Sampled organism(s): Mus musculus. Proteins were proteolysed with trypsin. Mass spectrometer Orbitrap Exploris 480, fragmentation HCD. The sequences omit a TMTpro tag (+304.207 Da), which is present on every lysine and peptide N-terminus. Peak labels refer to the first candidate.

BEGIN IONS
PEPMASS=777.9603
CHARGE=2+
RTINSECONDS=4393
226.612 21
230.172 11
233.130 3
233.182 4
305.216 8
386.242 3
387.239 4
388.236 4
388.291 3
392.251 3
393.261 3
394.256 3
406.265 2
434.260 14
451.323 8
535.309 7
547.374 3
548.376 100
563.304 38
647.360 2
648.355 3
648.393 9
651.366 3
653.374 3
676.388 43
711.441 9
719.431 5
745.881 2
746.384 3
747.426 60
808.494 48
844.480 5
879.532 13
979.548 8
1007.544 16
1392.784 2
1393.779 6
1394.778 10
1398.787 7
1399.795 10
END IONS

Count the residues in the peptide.
Residues: 8.

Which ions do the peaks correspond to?
305.216 (cleaved tag) | 406.265 (a1) | 434.260 (b1) | 451.323 (y1) | 535.309 (a2) | 548.376 (y2) | 563.304 (b2) | 648.393 (a3) | 676.388 (b3) | 711.441 (y3) | 719.431 (a4) | 747.426 (b4) | 808.494 (y4) | 844.480 (b5) | 879.532 (y5) | 979.548 (a6) | 1007.544 (b6)

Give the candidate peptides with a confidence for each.
EELAPYPK (secure, 99%)

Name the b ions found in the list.
b1, b2, b3, b4, b5 and b6.

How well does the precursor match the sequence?
Computed m/z 777.9548, giving +7.1 ppm error.